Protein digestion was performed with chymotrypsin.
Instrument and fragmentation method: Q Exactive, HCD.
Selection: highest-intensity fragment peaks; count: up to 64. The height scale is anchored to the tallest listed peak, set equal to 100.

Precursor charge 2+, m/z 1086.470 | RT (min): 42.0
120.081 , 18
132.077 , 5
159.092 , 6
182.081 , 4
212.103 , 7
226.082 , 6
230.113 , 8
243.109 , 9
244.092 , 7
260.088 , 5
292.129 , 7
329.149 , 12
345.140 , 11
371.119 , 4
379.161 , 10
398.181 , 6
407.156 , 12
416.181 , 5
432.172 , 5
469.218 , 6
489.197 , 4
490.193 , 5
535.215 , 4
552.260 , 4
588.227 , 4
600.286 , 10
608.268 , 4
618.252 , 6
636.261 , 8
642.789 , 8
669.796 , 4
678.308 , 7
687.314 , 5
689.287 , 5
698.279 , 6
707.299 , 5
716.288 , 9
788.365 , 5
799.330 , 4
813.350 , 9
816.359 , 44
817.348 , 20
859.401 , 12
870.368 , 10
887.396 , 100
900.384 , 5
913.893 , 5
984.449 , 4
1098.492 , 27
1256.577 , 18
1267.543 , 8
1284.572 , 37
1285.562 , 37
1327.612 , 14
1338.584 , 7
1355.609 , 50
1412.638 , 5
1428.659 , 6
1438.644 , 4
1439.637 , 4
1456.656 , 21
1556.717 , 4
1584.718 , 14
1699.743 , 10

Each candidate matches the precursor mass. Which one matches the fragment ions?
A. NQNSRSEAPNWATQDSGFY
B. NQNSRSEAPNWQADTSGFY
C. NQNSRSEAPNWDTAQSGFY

Option A: NQNSRSEAPNWATQDSGFY. Matched b and y ions stand at 18 for A, 15 for B and 13 for C.

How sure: 99%
Peak annotations:
m/z 887.396: b8
m/z 1355.609: b12
m/z 816.359: b7
m/z 1284.572: b11
m/z 1098.492: b10
m/z 1456.656: b13
m/z 120.081: imm. F
m/z 1256.577: a11
m/z 1327.612: a12
m/z 1584.718: b14
m/z 329.149: y2
m/z 859.401: a8
m/z 407.156: internal DSGF
m/z 345.140: internal TQD
m/z 870.368: b8-NH3
m/z 1699.743: b15
m/z 600.286: b5
m/z 243.109: b2
m/z 716.288: y6
m/z 642.789: b11²⁺
m/z 230.113: internal TQ
m/z 1267.543: b11-NH3
m/z 212.103: internal PN
m/z 1338.584: b12-NH3
m/z 678.308: b12²⁺
m/z 292.129: internal SGF
m/z 244.092: internal QD
m/z 159.092: imm. W
m/z 698.279: y6-H2O
m/z 398.181: internal PNW
m/z 469.218: internal APNW
m/z 226.082: b2-NH3
m/z 1428.659: a13
m/z 260.088: internal DSG
m/z 913.893: b17-NH3²⁺
m/z 788.365: a7
m/z 432.172: internal TQDS
m/z 687.314: b6
m/z 416.181: internal ATQD
m/z 1439.637: b13-NH3
m/z 1438.644: b13-H2O
m/z 588.227: y5
m/z 799.330: b7-NH3
m/z 182.081: y1
m/z 669.796: b12-NH3²⁺
m/z 984.449: b9
m/z 1556.717: a14